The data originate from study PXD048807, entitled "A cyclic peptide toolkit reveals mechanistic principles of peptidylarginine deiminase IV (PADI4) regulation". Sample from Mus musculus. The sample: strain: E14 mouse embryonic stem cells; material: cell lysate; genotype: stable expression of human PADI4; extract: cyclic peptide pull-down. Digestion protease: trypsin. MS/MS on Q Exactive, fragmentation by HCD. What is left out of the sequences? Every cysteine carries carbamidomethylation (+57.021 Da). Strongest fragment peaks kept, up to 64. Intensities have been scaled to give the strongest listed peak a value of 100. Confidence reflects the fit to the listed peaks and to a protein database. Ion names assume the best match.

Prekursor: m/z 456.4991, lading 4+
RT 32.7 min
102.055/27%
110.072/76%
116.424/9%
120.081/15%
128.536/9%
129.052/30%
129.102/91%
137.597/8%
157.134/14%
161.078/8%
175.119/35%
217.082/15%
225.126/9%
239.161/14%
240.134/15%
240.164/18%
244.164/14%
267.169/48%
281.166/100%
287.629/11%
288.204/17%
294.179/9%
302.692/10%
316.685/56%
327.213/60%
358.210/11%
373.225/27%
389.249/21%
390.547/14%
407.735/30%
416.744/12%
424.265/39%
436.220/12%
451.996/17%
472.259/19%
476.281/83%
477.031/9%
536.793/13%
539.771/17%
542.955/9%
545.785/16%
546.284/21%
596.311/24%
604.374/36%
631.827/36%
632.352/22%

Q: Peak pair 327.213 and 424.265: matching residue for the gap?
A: A difference of 97.052 is observed; it matches proline (P), residue mass 97.053.

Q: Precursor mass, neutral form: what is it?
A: 1821.967 Da. Working: subtract the proton mass 1.00728 from the m/z, then multiply by 4.

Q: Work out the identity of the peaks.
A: y1 = 175.119, y2 = 288.204, y3 = 389.249, y4 = 476.281, y5 = 604.374, y5 2+ = 302.692, y9 2+ = 539.771, y10 2+ = 596.311, y11 2+ = 631.827, b3 = 327.213, b4 = 424.265, b5 2+ = 281.166, b6 2+ = 316.685, b7 2+ = 373.225, b8 2+ = 416.744, b10 2+ = 545.785, y5-NH3 2+ = 294.179, y6-H2O 2+ = 358.210, b2-NH3 2+ = 120.081, b8-H2O 2+ = 407.735, b9-H2O 2+ = 472.259, prec-H2O 4+ = 451.996, internal SE = 217.082, immonium E = 102.055, immonium H = 110.072, b10 2+ 13C = 546.284

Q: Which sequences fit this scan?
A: RVAPHALSEEEKSTLR (very strong)

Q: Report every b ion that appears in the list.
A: b3, b4, b5, b6, b7, b8 and b10.

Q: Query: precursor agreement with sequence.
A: From the calculated m/z, 456.4997, an error of -1.3 ppm follows.

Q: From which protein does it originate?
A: Importin-11 (Ipo11, Q8K2V6), residues 76 to 91.